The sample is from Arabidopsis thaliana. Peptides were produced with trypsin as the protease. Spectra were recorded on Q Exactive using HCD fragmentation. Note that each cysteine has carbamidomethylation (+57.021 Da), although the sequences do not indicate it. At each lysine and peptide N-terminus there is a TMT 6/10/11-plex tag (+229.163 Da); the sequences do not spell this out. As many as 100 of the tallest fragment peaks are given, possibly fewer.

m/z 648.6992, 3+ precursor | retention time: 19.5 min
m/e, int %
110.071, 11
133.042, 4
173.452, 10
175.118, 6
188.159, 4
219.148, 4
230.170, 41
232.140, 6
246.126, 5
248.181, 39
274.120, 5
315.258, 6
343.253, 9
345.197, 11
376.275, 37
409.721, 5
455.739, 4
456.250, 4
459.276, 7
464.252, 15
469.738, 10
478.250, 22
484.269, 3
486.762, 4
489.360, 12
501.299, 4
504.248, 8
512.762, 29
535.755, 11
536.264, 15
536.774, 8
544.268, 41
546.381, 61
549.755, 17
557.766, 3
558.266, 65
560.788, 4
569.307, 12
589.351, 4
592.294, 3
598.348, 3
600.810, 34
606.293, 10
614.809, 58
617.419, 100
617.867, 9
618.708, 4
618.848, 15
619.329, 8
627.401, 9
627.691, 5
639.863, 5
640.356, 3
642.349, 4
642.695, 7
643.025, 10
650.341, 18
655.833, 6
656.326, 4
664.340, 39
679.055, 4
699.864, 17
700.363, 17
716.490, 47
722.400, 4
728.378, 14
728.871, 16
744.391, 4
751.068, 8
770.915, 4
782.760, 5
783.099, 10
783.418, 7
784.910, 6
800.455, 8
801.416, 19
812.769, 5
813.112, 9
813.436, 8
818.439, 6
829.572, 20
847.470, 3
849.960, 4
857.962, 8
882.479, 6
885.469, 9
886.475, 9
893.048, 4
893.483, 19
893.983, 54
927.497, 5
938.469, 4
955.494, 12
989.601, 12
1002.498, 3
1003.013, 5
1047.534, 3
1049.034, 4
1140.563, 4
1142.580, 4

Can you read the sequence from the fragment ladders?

Precursor m/z = 648.6992, charge = 3+, neutral mass = 1943.076 Da.

The y ladder begins at 19.018 (water plus a proton) and is read from the C-terminus:
y1 376.275: +357.257 = K(+229.16)
y2 489.360: +113.085 = L/I
y3 546.381: +57.021 = G
y4 617.419: +71.038 = A
y5 716.490: +99.071 = V
y6 829.572: +113.082 = L/I
y7 989.601: +160.029 = C(+57.02)
Last y ion to whole peptide (MH+): 954.48 = an unresolved gap

b series, read from the N-terminus, beginning at a proton (1.007):
b1 345.197: +344.190 = D with the terminal +229.16
b2 501.299: +156.102 = R
b3 598.348: +97.049 = P
b5 818.439: +220.091 = a gap that fits G + Y (order open)
b6 955.494: +137.055 = H

Putting the steps together: DRP<gap 220.091>HCLVAGLK. This is not a full sequence. L stands for leucine or isoleucine, which have the same mass.

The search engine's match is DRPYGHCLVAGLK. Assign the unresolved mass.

220.091 = YG (calculated 220.085)
Calculated mass 1943.082 Da; observed 1943.076 Da.

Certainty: almost certain
Annotated peaks: 617.419 y4, 558.266 b7 2+, 546.381 y3, 614.809 b8 2+, 716.490 y5, 230.170 whole tag, 664.340 b9 2+, 376.275 y1, 478.250 b6 2+, 829.572 y6, 801.416 b5-NH3, 549.755 b7-NH3 2+, 700.363 b10 2+ isotope, 699.864 b10 2+, 728.378 b11 2+, 989.601 y7, 489.360 y2, 955.494 b6, 110.071 imm(H), 345.197 b1, 643.025 precursor-NH3 3+, 469.738 b6-NH3 2+, 606.293 b8-NH3 2+, 800.455 y12 2+, 642.695 precursor-H2O 3+, 818.439 b5, 784.910 b12 2+, 655.833 b9-NH3 2+, 927.497 a6, 274.120 internal-CL, 246.126 internal-CL-CO, 409.721 b5 2+, 501.299 b2, 938.469 b6-NH3, 744.391 b4-NH3, 722.400 y11 2+, 133.042 imm(C(cam)), 484.269 b2-NH3, 598.348 b3